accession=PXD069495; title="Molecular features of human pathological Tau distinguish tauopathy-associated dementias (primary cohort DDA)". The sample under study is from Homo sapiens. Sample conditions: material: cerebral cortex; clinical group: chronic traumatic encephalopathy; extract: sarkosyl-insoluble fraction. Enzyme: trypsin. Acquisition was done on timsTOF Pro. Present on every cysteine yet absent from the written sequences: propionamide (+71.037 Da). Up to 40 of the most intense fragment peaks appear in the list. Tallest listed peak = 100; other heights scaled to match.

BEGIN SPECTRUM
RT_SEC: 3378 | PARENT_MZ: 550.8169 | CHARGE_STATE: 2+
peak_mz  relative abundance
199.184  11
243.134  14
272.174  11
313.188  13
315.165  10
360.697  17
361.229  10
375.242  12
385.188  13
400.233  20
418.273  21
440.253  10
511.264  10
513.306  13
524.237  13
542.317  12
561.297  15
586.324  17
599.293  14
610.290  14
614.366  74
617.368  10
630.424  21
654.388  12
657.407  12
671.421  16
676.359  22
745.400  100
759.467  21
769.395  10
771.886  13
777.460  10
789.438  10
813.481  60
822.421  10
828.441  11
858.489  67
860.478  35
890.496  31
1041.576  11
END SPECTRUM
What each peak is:
272.17 y2
400.23 y3
513.31 y4
614.37 y5
745.40 y6
858.49 y7
243.13 b2
440.25 int(TLQP)
Plausible peptides: {"LEIMTLQPR": "99%"}
Precursor mass error: +12.1 ppm; Share of listed intensity explained: 37%; Backbone bonds with an ion: 6 of 8; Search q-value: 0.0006; Measured neutral mass: 1099.619 Da; Peptide ends: one end was not made by the enzyme